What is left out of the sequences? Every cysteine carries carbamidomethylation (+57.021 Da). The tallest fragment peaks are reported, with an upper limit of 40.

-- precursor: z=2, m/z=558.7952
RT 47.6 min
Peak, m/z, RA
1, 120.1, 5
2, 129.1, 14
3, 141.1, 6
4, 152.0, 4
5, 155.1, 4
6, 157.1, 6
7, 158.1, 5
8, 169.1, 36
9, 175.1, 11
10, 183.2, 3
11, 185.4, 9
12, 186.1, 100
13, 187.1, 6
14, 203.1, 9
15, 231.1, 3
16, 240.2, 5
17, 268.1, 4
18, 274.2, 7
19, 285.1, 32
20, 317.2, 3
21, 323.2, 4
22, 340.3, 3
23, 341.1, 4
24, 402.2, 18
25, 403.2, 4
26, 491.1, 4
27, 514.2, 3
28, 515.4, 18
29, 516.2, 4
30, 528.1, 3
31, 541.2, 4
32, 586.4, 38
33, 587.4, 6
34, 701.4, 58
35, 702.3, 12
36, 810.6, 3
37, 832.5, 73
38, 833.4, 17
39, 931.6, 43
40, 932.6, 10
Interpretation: GQVMDAIQVR (confidence 0.99)
Chemical formula: C46H81N15O15S | Calculated mass: 1115.5757 Da | Matched intensity: 83% | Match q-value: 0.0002 | Precursor neutral mass: 1115.576 Da
Fragment assignments: 157.1: y1-H2O, 169.1: b2-NH3, 175.1: y1, 186.1: b2, 268.1: b3-NH3, 274.2: y2, 285.1: b3, 402.2: y3, 403.2: y3 13C, 514.2: b5-NH3, 515.4: y4, 516.2: y4 13C, 586.4: y5, 587.4: y5 13C, 701.4: y6, 702.3: y6 13C, 832.5: y7, 833.4: y7 13C, 931.6: y8, 932.6: y8 13C

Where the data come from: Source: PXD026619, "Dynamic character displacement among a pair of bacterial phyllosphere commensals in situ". Organisms in this study: Rhizobium sp. Leaf68 and Sphingomonas sp. Leaf257. The peptides come from proteins digested with trypsin. Mass spectrometer Orbitrap Fusion, fragmentation HCD. Fragment masses are of low resolution, good to about 0.5 m/z.